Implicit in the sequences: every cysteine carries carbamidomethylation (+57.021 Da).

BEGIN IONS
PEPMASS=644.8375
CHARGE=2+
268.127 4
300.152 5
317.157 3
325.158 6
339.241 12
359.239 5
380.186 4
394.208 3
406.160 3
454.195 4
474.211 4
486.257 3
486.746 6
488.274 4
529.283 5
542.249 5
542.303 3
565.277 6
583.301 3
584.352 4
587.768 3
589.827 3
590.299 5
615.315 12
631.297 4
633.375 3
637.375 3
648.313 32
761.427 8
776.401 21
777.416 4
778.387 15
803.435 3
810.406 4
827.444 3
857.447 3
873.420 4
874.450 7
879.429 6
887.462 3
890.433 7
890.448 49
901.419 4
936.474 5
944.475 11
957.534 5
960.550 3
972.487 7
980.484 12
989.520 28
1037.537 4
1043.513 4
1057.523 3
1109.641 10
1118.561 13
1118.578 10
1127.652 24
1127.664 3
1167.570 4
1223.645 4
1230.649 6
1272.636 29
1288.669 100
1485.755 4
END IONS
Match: GLEVNKCEIAR
Confidence: confident
Molecular formula: C53H93N17O18S; Monoisotopic mass: 1287.6605 Da; Explained intensity: 48%; Backbone bonds with an ion: 8 of 10; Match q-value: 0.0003; Neutral mass: 1287.660 Da
What each peak is:
ion	m/z
b(3)	300.15
y(3)	359.24
y(8)-H2O 2+	486.26
y(8)-NH3 2+	486.75
y(4)	488.27
y(5)-NH3	631.30
y(5)	648.31
y(6)	776.40
y(7)-NH3	873.42
y(7)	890.45
y(8)-NH3	972.49
y(8)	989.52
b(9)	1043.51
y(9)	1118.56
p	1288.67

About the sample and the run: Sample origin: Mus musculus. Cleavage enzyme: trypsin. Measured on timsTOF Pro. These are deconvoluted peaks, so an ion of higher charge, the precursor included, can appear at its 1+ m/z.